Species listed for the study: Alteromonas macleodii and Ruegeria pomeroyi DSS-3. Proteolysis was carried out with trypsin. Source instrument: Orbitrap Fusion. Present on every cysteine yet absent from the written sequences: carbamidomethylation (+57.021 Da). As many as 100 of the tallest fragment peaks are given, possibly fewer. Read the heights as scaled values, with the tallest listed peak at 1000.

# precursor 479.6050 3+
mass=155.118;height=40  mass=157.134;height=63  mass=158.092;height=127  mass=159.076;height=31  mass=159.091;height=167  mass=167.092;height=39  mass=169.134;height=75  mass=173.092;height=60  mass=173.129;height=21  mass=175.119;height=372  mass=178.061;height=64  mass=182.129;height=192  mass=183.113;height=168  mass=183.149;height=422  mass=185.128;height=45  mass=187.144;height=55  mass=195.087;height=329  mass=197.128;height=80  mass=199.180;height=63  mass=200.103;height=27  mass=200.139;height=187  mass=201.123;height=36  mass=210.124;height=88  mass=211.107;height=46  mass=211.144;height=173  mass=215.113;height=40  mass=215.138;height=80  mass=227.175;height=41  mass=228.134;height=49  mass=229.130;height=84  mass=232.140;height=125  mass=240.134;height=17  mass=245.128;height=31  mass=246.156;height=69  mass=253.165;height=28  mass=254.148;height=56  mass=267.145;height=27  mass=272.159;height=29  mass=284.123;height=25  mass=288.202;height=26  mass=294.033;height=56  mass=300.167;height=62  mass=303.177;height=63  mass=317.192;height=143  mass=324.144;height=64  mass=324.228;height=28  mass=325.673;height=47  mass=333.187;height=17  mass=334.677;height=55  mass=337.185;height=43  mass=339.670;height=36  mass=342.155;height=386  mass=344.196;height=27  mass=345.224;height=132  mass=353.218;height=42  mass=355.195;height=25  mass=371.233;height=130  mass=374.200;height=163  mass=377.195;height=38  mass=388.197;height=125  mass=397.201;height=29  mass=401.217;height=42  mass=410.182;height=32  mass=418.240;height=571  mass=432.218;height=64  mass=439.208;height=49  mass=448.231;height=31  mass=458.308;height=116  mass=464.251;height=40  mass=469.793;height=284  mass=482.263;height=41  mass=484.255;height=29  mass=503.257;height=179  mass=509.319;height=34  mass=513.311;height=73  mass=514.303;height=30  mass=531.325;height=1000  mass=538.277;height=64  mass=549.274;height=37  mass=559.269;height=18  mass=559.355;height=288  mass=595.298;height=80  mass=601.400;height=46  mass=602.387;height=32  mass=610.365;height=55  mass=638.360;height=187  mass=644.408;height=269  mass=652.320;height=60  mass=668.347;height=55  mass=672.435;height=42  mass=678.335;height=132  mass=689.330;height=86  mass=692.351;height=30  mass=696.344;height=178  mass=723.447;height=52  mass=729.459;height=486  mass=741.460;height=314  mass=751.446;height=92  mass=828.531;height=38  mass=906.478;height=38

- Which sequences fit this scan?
  #1 GHFPVGTPILTAAR: 0.99

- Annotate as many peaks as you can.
  158.092 y1-NH3, 159.076 int GT, 167.092 a2, 169.134 int PV-CO, 173.092 int TA, 175.119 y1, 183.149 int PI-CO, 187.144 int LT-CO, 195.087 b2, 197.128 int PV, 199.180 int IL-CO, 211.144 int PI, 215.138 int LT, 227.175 int IL, 229.130 y2-NH3, 245.128 int FP, 246.156 y2, 254.148 int PVG, 300.167 y3-NH3, 317.192 y3, 324.144 b3-H2O, 324.228 int PIL, 339.670 b7-H2O++, 342.155 b3, 344.196 int FPV, 355.195 int PVGT, 371.233 y7++, 388.197 b8-H2O++, 397.201 b8++, 401.217 y4-NH3, 418.240 y4, 439.208 b4, 513.311 y5-H2O, 531.325 y5, 538.277 b5, 595.298 b6, 644.408 y6, 668.347 a7, 678.335 b7-H2O, 696.344 b7, 723.447 y7-H2O, 741.460 y7, 906.478 b9
Probably mixed in: QVGLTLIGR/2 at m/z 478.80, with 228.134 b2, 232.140 y2, 345.224 y3, 458.308 y4, 559.355 y5, 672.435 y6, 729.459 y7, 828.531 y8